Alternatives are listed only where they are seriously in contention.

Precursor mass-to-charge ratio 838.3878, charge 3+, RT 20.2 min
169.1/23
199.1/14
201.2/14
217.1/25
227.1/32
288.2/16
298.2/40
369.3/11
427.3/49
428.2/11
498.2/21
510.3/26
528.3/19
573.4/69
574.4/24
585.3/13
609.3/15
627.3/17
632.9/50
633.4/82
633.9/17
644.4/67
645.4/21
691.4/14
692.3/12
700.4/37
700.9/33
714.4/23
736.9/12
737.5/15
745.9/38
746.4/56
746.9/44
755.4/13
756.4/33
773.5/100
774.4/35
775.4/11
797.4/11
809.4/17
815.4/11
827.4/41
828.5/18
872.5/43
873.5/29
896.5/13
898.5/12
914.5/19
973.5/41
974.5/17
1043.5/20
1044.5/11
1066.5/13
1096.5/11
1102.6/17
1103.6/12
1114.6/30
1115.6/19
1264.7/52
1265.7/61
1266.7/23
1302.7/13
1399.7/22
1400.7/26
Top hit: SEAPAEETVEAPAEETVEAPAEEK [near certain, 99%]
Modified residues: none | Calculated monoisotopic mass: 2512.1341 Da | Share of listed intensity explained: 55% | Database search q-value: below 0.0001 | Protein's organism: Nitrosopumilus maritimus | Measured neutral mass: 2512.142 Da | Residues whose order the peaks leave open: S1-E2, P4-E6, A13-E14, P20-K24
Marked peaks:
773.5 → y7
573.4 → y5
644.4 → y6
1264.7 → b13-H2O
632.9 → b13-H2O++
872.5 → y8
973.5 → y9
700.4 → y13++
774.4 → y7 isotope
756.4 → y7-NH3
1114.6 → b11
873.5 → y8 isotope
217.1 → b2
574.4 → y5 isotope
714.4 → b7
1399.7 → y13
645.4 → y6 isotope
1043.5 → b10
914.5 → b9
1115.6 → b11 isotope
1102.6 → y10
627.3 → y6-NH3
974.5 → y9 isotope
288.2 → b3
199.1 → b2-H2O
691.4 → y13-H2O++
755.4 → y7-H2O
896.5 → b9-H2O
1302.7 → y12
585.3 → b6
1103.6 → y10 isotope
815.4 → b8
1096.5 → b11-H2O
1044.5 → b10 isotope
797.4 → b8-H2O

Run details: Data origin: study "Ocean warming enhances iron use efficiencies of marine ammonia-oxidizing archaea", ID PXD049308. Material from Nitrosopumilus maritimus SCM1 was analysed. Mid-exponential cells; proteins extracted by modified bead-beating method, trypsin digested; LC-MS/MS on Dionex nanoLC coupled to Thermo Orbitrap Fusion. enzyme=trypsin. Spectra from Orbitrap Fusion. Low-resolution MS/MS; allow 0.5 m/z on fragment masses.